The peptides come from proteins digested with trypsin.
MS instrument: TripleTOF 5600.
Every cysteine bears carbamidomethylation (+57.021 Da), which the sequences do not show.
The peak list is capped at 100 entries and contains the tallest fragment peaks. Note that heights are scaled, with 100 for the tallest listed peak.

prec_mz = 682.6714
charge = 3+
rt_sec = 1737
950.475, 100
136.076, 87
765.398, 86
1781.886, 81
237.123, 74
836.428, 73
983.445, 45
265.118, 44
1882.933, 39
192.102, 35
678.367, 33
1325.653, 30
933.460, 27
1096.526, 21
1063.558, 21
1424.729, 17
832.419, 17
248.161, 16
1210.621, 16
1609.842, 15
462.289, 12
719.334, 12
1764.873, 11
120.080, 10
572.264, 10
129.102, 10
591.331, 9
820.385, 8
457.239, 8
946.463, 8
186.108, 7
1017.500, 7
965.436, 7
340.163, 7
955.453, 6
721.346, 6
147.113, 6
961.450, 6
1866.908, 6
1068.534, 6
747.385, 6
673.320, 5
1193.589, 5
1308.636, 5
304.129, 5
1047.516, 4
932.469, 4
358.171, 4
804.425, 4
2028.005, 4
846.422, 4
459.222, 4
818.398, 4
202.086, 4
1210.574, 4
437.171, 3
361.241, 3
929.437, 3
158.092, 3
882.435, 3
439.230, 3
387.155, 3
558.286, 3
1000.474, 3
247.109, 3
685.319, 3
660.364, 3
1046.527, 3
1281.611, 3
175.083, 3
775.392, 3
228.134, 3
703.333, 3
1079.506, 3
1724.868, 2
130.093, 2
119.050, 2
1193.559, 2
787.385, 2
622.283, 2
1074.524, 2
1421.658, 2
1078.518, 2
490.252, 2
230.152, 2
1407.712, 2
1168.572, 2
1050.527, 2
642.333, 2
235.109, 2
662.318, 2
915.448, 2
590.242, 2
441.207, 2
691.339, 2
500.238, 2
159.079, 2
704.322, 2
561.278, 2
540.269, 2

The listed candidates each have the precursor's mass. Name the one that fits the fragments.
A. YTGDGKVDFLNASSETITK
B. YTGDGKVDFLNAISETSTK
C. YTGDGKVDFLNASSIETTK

Select A (YTGDGKVDFLNASSETITK). Counting the matched b and y ions gives 25 for A, 21 for B and 23 for C.

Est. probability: 0.99
Annotated peaks:
  120.080 immonium F
  129.102 y1-H2O
  136.076 immonium Y
  147.113 y1
  228.134 internal LN
  230.152 y2-H2O
  237.123 a2
  247.109 b2-H2O
  248.161 y2
  265.118 b2
  304.129 b3-H2O
  358.171 internal GDGK
  361.241 y3
  437.171 b4
  462.289 y4
  591.331 y5
  622.283 b6
  660.364 y6-H2O
  678.367 y6
  703.333 b7-H2O
  704.322 b7-NH3
  719.334 b14-H2O 2+
  721.346 b7
  747.385 y7-H2O
  765.398 y7
  836.428 y8
  882.435 y17-H2O 2+
  932.469 y9-H2O
  933.460 y9-NH3
  950.475 y9
  955.453 a9
  965.436 b9-H2O
  983.445 b9
  1046.527 y10-NH3
  1063.558 y10
  1068.534 a10
  1078.518 b10-H2O
  1079.506 b10-NH3
  1096.526 b10
  1193.559 b11-NH3
  1193.589 y11-NH3
  1210.574 b11
  1210.621 y11
  1281.611 b12
  1308.636 y12-NH3
  1325.653 y12
  1407.712 y13-NH3
  1424.729 y13
  1609.842 y15
  1724.868 y16
  1764.873 y17-NH3
  1781.886 y17
  1882.933 y18